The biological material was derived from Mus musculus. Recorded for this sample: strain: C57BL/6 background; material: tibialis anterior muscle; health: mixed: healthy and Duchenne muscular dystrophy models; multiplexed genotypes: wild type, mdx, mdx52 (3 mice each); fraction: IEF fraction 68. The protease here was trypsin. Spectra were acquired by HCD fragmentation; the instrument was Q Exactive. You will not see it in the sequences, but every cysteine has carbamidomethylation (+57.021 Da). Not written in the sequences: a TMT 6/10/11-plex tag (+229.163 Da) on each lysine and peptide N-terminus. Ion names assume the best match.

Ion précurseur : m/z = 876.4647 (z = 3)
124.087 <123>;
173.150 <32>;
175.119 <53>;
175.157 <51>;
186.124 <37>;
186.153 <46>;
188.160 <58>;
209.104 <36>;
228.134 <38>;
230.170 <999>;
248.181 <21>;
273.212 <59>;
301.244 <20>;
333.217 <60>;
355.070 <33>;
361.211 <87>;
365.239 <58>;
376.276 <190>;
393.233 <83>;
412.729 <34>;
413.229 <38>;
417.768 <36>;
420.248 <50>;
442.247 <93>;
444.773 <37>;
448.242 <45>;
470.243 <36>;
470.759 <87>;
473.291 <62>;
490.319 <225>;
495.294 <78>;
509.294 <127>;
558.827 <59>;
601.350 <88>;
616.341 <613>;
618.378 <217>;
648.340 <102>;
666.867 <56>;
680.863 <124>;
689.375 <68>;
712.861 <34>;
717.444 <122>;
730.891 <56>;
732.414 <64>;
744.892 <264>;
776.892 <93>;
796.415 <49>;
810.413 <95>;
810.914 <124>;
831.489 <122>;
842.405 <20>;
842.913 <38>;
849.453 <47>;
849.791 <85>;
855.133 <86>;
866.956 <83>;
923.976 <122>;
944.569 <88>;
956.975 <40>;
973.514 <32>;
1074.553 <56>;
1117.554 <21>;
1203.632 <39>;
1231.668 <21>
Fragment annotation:
376.28	y1 +K
490.32	y2 +N
618.38	y3 +Q
717.44	y4 +V
831.49	y5 +N
944.57	y6 +L
666.87	y9 2+ +EQM
361.21	b1 +M
448.24	b2 +S
648.34	b7 2+
712.86	b8 2+ +E
776.89	b9 2+ +Q
842.41	b10 2+ +M
473.29	y2-NH3
601.35	y3-NH3
1231.67	b7-CH4SO
1117.55	b15-H2O 2+
333.22	a1
420.25	a2
855.13	p-CH4SO 3+
230.17	tag ion
842.91	b10 2+ M+1
Likeliest peptide: MSM(ox)KEVDEQMLNVQNK
Chance of being right: 98%
Mods: oxidation on M3
Chemical formula: C102[13C]12H194N25[15N]3O35S3
Error: -0.5 ppm
Explained intensity: 46%
Cleavages seen: 11 of 15
Observed mass: 2626.372 Da
Stretches of unproven order: M3-D7